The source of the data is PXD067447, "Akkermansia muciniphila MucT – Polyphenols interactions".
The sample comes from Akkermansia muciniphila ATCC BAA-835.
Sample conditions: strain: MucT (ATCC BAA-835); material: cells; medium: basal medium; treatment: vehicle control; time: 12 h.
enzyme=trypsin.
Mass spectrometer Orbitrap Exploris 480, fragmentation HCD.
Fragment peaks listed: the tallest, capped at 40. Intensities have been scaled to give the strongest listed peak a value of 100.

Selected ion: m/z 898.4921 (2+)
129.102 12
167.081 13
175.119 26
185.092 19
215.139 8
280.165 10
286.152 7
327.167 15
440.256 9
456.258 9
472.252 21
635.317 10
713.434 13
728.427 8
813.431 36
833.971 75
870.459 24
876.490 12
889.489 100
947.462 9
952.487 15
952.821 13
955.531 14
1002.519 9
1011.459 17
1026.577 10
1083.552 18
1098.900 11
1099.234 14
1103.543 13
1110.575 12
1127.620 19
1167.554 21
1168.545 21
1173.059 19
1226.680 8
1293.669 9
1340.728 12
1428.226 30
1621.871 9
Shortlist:
* EGLRNVTAGANPISLQR, 0.99
Formula: C75H130N26O25
Calculated monoisotopic mass: 1794.9700 Da
Error: -0.2 ppm
From protein: Chaperonin GroEL (groEL, B2UKV8)
Protein's organism: Akkermansia muciniphila
Observed mass: 1794.970 Da
Fragment assignments:
175.119 → y1+ +R
713.434 → y6+
955.531 → y9+ +GAN
1026.577 → y10+ +A
1127.620 → y11+ +T
1226.680 → y12+ +V
1340.728 → y13+ +N
833.971 → y16++ +GLR
456.258 → b4+
1083.552 → b11+
1621.871 → b16+
286.152 → y2-NH3+
1110.575 → y11-NH3+
952.487 → b10-NH3+
889.489 → precursor-H2O++